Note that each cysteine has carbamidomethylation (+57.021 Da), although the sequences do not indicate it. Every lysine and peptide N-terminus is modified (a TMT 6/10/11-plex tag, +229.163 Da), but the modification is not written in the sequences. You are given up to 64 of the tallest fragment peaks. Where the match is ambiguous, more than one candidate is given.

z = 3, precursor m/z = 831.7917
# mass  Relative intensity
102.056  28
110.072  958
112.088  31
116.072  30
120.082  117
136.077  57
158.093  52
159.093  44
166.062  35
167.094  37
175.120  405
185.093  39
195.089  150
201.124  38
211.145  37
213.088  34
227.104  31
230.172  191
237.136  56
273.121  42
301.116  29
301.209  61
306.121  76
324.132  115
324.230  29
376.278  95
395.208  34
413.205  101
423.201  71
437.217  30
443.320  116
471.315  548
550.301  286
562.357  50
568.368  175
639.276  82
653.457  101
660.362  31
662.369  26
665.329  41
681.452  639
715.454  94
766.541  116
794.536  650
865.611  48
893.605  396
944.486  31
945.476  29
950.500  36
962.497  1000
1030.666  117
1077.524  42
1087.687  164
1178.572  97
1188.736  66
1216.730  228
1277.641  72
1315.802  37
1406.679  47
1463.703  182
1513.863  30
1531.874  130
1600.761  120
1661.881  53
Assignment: AGLPLLVHGEVTDPSIDIFDR
Chance of being right: 99%
Modifications: only the fixed ones; Molecular formula: C110[13C]4H182N27[15N]O34; Calculated mass: 2492.3478 Da; Mass error: +2.2 ppm; Backbone bonds with an ion: 16 of 20; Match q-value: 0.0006; Protein's organism: Cupriavidus necator; Measured neutral mass: 2492.353 Da; Residues the ladder does not order: G2-L3, P14-I16, F19-D20
Marked peaks: 102.056: imm(E); 110.072: imm(H); 112.088: imm(R-NH3); 120.082: imm(F); 158.093: y(1)-NH3; 167.094: internal HG-CO; 175.120: y(1); 185.093: internal PS; 195.089: internal HG; 201.124: internal VT; 211.145: internal LP; 213.088: internal DP; 230.172: whole tag; 237.136: internal VH; 273.121: y(2)-NH3; 301.209: b(1); 306.121: internal HGE-H2O; 324.132: internal HGE; 324.230: internal LPL; 413.205: internal VTDP; 423.201: internal VHGE; 437.217: y(3); 443.320: a(3); 471.315: b(3); 550.301: y(4); 568.368: b(4); 653.457: a(5); 665.329: y(5); 681.452: b(5); 766.541: a(6); 794.536: b(6); 865.611: a(7); 893.605: b(7); 944.486: y(8)-H2O; 945.476: y(8)-NH3; 962.497: y(8); 1030.666: b(8); 1077.524: y(9); 1087.687: b(9); 1178.572: y(10); 1188.736: a(10); 1216.730: b(10); 1277.641: y(11); 1315.802: b(11); 1406.679: y(12); 1463.703: y(13); 1513.863: b(13)-H2O; 1531.874: b(13); 1600.761: y(14)

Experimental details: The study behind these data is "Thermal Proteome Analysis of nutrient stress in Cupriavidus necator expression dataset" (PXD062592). The analysed material came from Cupriavidus necator H16. Experimental condition: strain: H16; material: cells. The protease here was trypsin. For these measurements the instrument was Q Exactive. Fragment m/z values are singly charged equivalents where a charge could be assigned, and as recorded otherwise.